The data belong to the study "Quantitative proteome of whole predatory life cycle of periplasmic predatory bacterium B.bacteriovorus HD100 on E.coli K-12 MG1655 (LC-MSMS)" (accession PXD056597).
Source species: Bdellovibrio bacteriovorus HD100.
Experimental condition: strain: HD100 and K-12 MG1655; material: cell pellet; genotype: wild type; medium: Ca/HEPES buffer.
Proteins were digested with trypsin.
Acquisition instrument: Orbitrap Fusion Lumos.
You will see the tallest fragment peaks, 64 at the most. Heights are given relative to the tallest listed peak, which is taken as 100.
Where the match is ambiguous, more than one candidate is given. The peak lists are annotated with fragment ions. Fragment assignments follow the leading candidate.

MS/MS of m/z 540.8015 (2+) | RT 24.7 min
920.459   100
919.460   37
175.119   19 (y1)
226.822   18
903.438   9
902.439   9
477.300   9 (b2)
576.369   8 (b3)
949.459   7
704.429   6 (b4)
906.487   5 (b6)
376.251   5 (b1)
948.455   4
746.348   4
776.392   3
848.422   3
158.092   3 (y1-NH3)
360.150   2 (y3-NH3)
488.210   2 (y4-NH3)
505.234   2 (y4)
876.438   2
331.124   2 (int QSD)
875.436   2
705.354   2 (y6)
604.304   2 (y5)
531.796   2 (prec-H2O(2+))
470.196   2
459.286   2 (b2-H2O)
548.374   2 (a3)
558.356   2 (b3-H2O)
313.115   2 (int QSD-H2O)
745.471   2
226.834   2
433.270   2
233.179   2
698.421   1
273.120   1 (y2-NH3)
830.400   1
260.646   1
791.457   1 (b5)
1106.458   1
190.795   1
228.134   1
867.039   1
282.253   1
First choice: (+304.21)-ATVQSDR
ID confidence: very strong, 99%
Could also be: none in contention
Modified residues: a TMTpro tag on the N-terminus | Chemical formula: C38[13C]7H78N12[15N]2O16 | Calculated monoisotopic mass: 1079.5896 Da | Precursor error: -1.0 ppm | Cleavages seen: 6 of 6 | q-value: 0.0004 | Source protein: Uncharacterized protein (Bd0401, Q6MQQ9) | Position in protein: 397-403 | Organism: Bdellovibrio bacteriovorus | Precursor neutral mass: 1079.588 Da | Order not fixed by the main ion series: none